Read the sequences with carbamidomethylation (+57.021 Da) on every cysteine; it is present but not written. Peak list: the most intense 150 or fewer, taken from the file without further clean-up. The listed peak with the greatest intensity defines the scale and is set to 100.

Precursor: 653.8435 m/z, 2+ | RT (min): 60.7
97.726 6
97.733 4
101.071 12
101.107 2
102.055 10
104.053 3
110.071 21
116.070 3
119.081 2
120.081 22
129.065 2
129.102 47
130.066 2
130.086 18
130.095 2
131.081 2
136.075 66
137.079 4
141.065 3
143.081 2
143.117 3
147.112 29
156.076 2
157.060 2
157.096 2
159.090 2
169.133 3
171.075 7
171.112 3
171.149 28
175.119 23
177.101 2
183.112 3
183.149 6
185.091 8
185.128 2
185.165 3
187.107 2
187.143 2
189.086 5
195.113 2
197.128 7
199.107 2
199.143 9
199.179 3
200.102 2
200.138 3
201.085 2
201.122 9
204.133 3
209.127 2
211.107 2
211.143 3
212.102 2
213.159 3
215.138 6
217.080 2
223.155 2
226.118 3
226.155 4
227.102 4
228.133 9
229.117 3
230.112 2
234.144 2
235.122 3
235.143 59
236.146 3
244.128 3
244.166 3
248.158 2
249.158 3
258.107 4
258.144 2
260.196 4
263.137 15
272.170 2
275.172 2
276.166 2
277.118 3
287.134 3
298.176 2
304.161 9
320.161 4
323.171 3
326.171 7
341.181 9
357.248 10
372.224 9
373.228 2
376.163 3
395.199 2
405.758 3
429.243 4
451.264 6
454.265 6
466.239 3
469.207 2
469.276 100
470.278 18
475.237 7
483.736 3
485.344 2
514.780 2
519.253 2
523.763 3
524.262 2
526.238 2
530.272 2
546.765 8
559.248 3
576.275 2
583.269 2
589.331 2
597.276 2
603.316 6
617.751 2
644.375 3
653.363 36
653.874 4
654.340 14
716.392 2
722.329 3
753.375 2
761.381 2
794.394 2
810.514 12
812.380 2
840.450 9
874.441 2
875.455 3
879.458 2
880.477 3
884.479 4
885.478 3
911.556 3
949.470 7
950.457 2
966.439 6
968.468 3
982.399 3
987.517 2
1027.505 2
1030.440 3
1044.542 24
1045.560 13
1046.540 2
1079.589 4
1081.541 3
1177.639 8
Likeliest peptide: YVGFGNTVPPQK - 99%
Theoretical neutral mass: 1305.6717 Da
Precursor error: +0.5 ppm
Protein match: ADP-ribosylation factor GTPase-activating protein 1 (Arfgap1, Q9EPJ9)
Stretches of unproven order: Y1-V2, G5-V8
Peak identities: 147.11 = y1 +K; 275.17 = y2 +Q; 372.22 = y3 +P; 469.28 = y4 +P; 840.45 = y8; 987.52 = y9 +F; 1044.54 = y10 +G; 263.14 = b2 +YV; 320.16 = b3 +G; 129.10 = y1-H2O; 130.09 = y1-NH3; 258.14 = y2-NH3; 451.26 = y4-H2O; 1027.51 = y10-NH3; 235.14 = a2; 157.10 = internal-VG; 169.13 = internal-VP-CO; 183.11 = internal-TV-H2O; 195.11 = internal-PP; 197.13 = internal-VP; 201.12 = internal-TV; 226.12 = internal-PQ; 298.18 = internal-TVP; 323.17 = internal-PPQ; 376.16 = internal-GFGN; 101.07 = imm(Q); 101.11 = imm(K); 120.08 = imm(F); 136.08 = imm(Y); 137.08 = imm(Y) iso1; 236.15 = a2 iso1; 373.23 = y3 iso1; 470.28 = y4 iso1

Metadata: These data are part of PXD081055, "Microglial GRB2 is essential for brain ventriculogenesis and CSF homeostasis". This sample is of Mus musculus origin. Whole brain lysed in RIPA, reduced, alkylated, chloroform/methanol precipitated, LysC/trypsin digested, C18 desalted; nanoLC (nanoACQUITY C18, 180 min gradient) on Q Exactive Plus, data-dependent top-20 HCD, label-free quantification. Experimental condition: material: whole brain; genotype: microglia-specific Grb2 knockout (Cx3cr1-Cre Grb2 fl/fl); health: hydrocephalus. Proteolysis: trypsin. Run on Q Exactive Plus, fragmented with HCD.